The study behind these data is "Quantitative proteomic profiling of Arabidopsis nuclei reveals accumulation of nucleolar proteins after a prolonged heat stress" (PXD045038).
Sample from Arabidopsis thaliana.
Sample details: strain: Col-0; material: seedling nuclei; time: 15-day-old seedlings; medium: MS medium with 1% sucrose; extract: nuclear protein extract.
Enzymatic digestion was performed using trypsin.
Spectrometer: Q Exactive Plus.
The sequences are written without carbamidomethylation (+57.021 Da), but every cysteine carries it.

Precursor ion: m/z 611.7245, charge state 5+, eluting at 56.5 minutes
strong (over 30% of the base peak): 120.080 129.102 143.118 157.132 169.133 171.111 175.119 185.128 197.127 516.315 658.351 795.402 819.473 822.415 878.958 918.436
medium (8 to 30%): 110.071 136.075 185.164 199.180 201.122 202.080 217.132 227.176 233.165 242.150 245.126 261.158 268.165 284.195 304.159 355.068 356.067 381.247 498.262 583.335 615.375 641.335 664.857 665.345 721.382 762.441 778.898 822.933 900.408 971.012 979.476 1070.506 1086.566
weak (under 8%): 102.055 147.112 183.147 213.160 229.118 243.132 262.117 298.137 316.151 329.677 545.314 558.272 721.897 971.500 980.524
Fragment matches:
102.055: imm. E
110.071: imm. H
120.080: imm. F
136.075: imm. Y
143.118: a2
157.132: AL-28 internal
169.133: PV-28 internal
171.111: b2
175.119: y1
185.128: AL internal
197.127: PV internal
201.122: LS internal
202.080: NS internal
229.118: DI internal
233.165: LF-28 internal
243.132: IE internal
261.158: LF internal
262.117: FN internal
268.165: PVA internal
284.195: b3
304.159: y2
329.677: y5^2
381.247: PVAI internal
545.314: b5
641.335: y5-17
658.351: y5
664.857: y10^2
721.382: y11^2
778.898: y12^2
795.402: y6
822.415: y13^2
878.958: y14^2
900.408: b9-18
918.436: b9
971.012: y16^2
1086.566: y8
Call: VALFNSDGNPVAILSDIEIYKHPKEER
Conf.: 99%
Other candidates: -
Calculated mass: 3053.5822 Da
Error: +1.3 ppm
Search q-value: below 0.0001
Protein: ATP sulfurylase 1, chloroplastic (APS1, Q9LIK9)
Protein's organism: Arabidopsis thaliana
Measured neutral mass: 3053.586 Da
Residues whose order the peaks leave open: V1-A2, F4-N5, S6-N9, P10-V11, A12-I13, E18-I19, Y20-K21, P23-E25